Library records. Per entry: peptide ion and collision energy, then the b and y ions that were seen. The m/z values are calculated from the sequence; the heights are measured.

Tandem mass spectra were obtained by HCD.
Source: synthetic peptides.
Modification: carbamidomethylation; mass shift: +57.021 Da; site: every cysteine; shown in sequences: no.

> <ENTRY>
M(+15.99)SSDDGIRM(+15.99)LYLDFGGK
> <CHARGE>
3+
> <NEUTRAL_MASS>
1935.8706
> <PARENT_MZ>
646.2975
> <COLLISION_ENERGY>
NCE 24
mz	norm. int.	annotation
147.113	3	y1
235.075	35	b2
261.156	14	y3
322.107	2	b3
400.203	3	y7++
408.224	27	y4
437.134	2	b4
513.205	3	b9++
523.251	11	y5
552.161	4	b5
569.747	3	b10++
608.313	20	y10++
636.335	23	y6
651.279	3	b11++
693.366	32	y12++
750.879	26	y13++
765.334	10	b13++
799.398	22	y7
808.393	30	y14++
851.909	100	y15++
895.425	50	y16++
912.483	3	y8

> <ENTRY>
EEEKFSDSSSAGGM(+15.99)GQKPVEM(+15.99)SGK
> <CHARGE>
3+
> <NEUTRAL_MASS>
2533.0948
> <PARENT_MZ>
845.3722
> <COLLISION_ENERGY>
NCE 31
mz	norm. int.	annotation
147.113	14	y1
204.134	26	y2
259.092	33	b2
291.166	34	y3
388.135	20	b3
438.202	24	y4
446.234	7	y8++
516.230	12	b4
538.774	9	y10++
567.244	22	y5
612.292	6	y11++
640.802	8	y12++
663.298	30	b5
669.313	10	y13++
704.832	8	y14++
748.348	19	y15++
750.330	11	b6
763.365	100	y7
791.864	9	y16++
835.380	22	y17++
865.357	15	b7
891.460	23	y8
892.893	10	y18++
936.409	45	y19++
1009.943	38	y20++
1076.541	20	y10
1337.619	7	y13

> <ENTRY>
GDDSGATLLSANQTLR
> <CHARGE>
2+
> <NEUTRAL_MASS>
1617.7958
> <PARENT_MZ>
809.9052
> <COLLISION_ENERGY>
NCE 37
mz	norm. int.	annotation
173.056	9	b2
175.119	27	y1
288.083	10	b3
288.203	7	y2
375.115	6	b4
389.251	8	y3
432.136	4	b5
503.173	5	b6
517.309	5	y4
604.221	2	b7
631.352	16	y5
702.389	25	y6
717.305	1	b8
789.421	100	y7
902.505	92	y8
1015.589	50	y9
1116.637	58	y10
1187.674	13	y11
1244.696	16	y12
1331.728	2	y13

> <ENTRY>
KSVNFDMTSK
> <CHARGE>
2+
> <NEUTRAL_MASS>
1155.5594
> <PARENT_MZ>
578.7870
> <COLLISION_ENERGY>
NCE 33
mz	norm. int.	annotation
147.113	41	y1
216.134	29	b2
234.145	55	y2
315.203	10	b3
335.193	41	y3
429.246	3	b4
466.233	52	y4
576.314	6	b5
581.260	33	y5
691.341	33	b6
728.328	34	y6
822.381	12	b7
842.371	63	y7
923.429	13	b8
941.440	47	y8
1010.461	17	b9
1028.472	100	y9

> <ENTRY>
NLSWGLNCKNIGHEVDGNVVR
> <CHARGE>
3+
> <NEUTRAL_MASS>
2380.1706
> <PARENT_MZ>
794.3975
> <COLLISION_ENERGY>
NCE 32
mz	norm. int.	annotation
175.119	56	y1
228.134	100	b2
315.166	25	b3
330.177	6	y6++
512.762	18	y9++
541.273	10	y10++
544.320	67	y5
659.347	36	y6
758.416	34	y7
798.899	13	y14++
855.921	29	y15++
887.458	38	y8
912.463	15	y16++
940.973	71	y17++
1024.517	22	y9
1034.013	29	y18++
1073.520	7	b9
1077.529	50	y19++
1081.538	52	y10
1194.623	15	y11
1308.666	20	y12

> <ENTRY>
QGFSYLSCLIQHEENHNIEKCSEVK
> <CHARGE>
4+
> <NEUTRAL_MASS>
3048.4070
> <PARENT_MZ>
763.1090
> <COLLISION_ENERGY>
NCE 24
mz	norm. int.	annotation
147.113	5	y1
186.087	8	b2
246.181	12	y2
333.156	15	b3
553.779	3	y9++
584.937	3	y14+++
622.286	7	y5
627.623	3	y15+++
665.318	6	y16+++
696.335	3	b6
703.013	3	y17+++
717.845	3	b12++
756.356	21	y18+++
785.367	98	y19+++
808.373	7	y13++
823.062	100	y20+++
876.902	10	y14++
877.416	53	y21+++
879.424	4	y7
906.427	47	y22+++
940.931	8	y15++
955.450	15	y23+++
974.457	11	y24+++
992.508	3	y8
997.473	6	y16++
1177.547	4	y19++

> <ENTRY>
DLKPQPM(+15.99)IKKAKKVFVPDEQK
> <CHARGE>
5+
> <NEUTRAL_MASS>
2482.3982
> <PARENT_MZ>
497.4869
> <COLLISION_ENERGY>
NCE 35
mz	norm. int.	annotation
138.089	2	y2++
147.113	23	y1
229.118	12	b2
275.171	20	y2
291.666	1	b5++
308.650	89	y5++
340.192	3	b6++
357.213	4	b3
404.214	14	y3
454.266	3	b4
519.241	39	y4
541.332	3	b14+++
582.325	8	b5
590.355	6	b15+++
616.294	100	y5
623.378	7	b16+++
634.701	3	y16+++
715.362	3	y6
862.430	2	y7
951.548	1	y16++

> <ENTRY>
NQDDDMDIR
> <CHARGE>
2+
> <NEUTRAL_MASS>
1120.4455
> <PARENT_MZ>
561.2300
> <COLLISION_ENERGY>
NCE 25
mz	norm. int.	annotation
175.119	11	y1
243.109	33	b2
288.203	42	y2
358.136	5	b3
403.230	15	y3
473.163	2	b4
504.209	8	y8++
534.270	12	y4
588.190	3	b5
649.297	13	y5
719.230	1	b6
764.324	28	y6
834.257	5	b7
879.351	100	y7
1007.410	1	y8

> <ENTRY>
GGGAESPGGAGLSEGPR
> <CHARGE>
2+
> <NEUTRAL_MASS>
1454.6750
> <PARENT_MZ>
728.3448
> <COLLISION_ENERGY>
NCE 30
mz	norm. int.	annotation
172.072	4	b3
175.119	7	y1
243.109	9	b4
329.193	7	y3
372.151	7	b5
459.183	12	b6
499.257	30	y11++
542.773	12	y12++
545.268	11	y5
715.373	14	y7
741.316	6	b10
843.432	6	y9
900.453	11	y10
997.506	100	y11
1084.538	30	y12
1213.581	10	y13

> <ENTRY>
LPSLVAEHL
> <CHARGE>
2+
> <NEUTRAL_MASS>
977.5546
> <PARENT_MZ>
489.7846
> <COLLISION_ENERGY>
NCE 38
mz	norm. int.	annotation
132.102	13	y1
211.144	16	b2
269.161	100	y2
298.176	24	b3
398.203	18	y3
433.243	14	y8++
469.241	35	y4
568.309	37	y5
681.393	21	y6
710.408	5	b7
768.425	53	y7
847.467	2	b8
865.478	8	y8